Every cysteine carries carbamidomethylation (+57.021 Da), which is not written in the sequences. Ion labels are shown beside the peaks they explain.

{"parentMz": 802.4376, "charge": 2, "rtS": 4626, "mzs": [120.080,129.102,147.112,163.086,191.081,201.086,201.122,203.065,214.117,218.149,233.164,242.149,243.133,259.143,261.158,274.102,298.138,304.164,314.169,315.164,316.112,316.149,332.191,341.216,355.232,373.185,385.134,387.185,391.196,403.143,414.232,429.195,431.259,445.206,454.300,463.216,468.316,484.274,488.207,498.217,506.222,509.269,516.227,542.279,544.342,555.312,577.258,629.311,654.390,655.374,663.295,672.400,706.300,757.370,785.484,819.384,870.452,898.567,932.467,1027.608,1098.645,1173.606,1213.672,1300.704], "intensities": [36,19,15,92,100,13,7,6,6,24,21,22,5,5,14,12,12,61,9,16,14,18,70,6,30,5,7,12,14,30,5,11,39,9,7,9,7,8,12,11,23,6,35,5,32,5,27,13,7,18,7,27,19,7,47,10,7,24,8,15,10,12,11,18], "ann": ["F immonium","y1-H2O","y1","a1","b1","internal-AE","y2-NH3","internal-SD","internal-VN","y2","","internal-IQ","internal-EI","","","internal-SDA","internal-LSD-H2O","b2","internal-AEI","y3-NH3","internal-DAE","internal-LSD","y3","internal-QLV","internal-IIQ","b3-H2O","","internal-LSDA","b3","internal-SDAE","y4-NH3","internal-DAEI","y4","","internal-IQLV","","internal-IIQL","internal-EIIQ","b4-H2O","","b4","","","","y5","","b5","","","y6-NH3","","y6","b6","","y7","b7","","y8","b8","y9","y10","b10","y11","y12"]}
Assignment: [+43.0058]-FLSDAEIIQLVNAK
Match confidence: 99%
Modified residues: carbamylation on the N-terminus
Calculated monoisotopic mass: 1602.8617 Da
Matched intensity: 86%
Organism: Homo sapiens
Residues the ladder does not order: none

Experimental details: Taxonomy: Homo sapiens. Experimental condition: clinical group: histologically normal; time: fetal; material: testis; extract: basic reversed-phase peptide fractionation; method: basic reversed-phase fractionation, LTQ Orbitrap Elite; fraction: 19. Enzyme used for proteolysis: trypsin. The fragments were produced by HCD.